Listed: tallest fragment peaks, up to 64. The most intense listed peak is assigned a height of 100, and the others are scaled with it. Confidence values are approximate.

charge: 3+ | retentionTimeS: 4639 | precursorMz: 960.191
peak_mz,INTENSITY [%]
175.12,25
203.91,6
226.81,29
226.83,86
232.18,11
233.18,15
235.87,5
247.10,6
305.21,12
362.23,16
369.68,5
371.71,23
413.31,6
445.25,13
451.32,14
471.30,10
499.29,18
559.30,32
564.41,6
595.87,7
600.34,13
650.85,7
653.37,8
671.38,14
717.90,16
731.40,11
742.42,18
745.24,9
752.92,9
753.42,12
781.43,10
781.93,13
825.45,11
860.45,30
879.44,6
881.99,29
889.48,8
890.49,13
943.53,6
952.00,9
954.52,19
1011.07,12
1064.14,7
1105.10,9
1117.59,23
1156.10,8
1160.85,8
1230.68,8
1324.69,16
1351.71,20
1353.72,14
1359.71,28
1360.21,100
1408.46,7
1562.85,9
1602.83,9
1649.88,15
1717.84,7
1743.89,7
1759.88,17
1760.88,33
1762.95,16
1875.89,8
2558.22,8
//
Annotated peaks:
175.12  y1
731.40  y7
860.45  y8
752.92  y11(2+)
781.43  y12(2+)
362.23  b1
499.29  b2
600.34  b3
671.38  b4
742.42  b5
371.71  b5(2+)
889.48  b6
445.25  b6(2+)
1117.59  b8
559.30  b8(2+)
1230.68  b9
653.37  b4-H2O
471.30  a2
954.52  precursor-NH3(3+)
305.21  tag ion
753.42  y11(2+)+i
781.93  y12(2+)+i
First choice: [TMTpro]-GHTAAFIDLSGPK[TMTpro]DEVSAALDR
Probability: 99%
Modified residues: a TMTpro tag on the N-terminus and a TMTpro tag on K13
Theoretical neutral mass: 2877.5482 Da
Intensity explained: 34%
Backbone bonds with an ion: 13 of 21
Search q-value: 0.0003

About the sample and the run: The peptides result from digestion with trypsin. The instrument was Orbitrap Fusion Lumos.